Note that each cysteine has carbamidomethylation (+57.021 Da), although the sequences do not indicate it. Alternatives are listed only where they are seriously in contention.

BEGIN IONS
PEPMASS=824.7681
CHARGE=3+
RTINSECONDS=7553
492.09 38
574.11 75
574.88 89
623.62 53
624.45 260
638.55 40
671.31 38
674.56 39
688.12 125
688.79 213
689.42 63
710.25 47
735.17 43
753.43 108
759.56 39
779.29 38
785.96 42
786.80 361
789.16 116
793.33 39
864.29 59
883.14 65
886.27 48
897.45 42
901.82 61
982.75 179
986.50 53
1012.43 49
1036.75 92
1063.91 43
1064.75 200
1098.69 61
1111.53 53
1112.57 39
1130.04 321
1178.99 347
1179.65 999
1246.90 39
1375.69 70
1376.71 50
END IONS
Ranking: {"DTFGPKVAAFLVEPIQGEAGVMVP": "probable, 90%"}
Modifications: none | Precursor error: +2.2 ppm | Bonds covered: 4 of 23 | Protein's organism: Schizosaccharomyces pombe | Observed mass: 2471.282 Da
Fragment matches: b13++ at 688.79 | y8+ at 759.56 | b17++ at 886.27 | b22++ at 1130.04 | y23++ or b23++ at 1178.99 | b13+ at 1375.69 | b13+ M+1 at 1376.71

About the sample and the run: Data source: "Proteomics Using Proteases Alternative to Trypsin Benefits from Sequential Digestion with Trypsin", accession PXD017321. The sample was taken from Schizosaccharomyces pombe OY26. Sample details: strain: oy26; material: whole cell lysate; extract: in-gel digest with AspN. The proteins underwent Asp-N digestion. Spectra from LTQ Orbitrap Elite, fragmentation method CID. Fragment m/z values are accurate only to about 0.5.